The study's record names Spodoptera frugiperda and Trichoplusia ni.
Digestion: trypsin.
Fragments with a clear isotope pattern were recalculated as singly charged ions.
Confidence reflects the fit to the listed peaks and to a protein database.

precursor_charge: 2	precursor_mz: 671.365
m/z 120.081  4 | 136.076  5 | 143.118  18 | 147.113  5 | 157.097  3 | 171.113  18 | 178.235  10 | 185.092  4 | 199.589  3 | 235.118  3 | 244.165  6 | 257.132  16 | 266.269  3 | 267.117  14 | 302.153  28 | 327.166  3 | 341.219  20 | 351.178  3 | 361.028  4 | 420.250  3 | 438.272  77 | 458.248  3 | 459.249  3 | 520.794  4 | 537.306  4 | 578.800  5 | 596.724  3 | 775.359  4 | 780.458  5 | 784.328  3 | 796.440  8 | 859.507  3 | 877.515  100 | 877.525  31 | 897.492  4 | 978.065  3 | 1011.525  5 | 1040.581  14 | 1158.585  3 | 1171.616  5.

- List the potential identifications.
  GIMYPTQLPPPK 99%

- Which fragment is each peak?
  [(877.515, "y8"), (438.272, "y4"), (302.153, "b3"), (341.219, "y3"), (171.113, "b2"), (143.118, "a2"), (1040.581, "y9"), (244.165, "y2"), (1171.616, "y10"), (147.113, "y1"), (136.076, "immonium Y"), (780.458, "y7"), (520.794, "y9++"), (537.306, "int PTQLP"), (327.166, "int PTQ"), (859.507, "y8-H2O")]

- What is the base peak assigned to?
  m/z 877.515: y8, the last 8 residues (PTQLPPPK), charge 1+.

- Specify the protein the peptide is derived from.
  Ribonuclease Oy (LOC113497283, A0A7E5VW61, Trichoplusia ni), residues 245 to 256.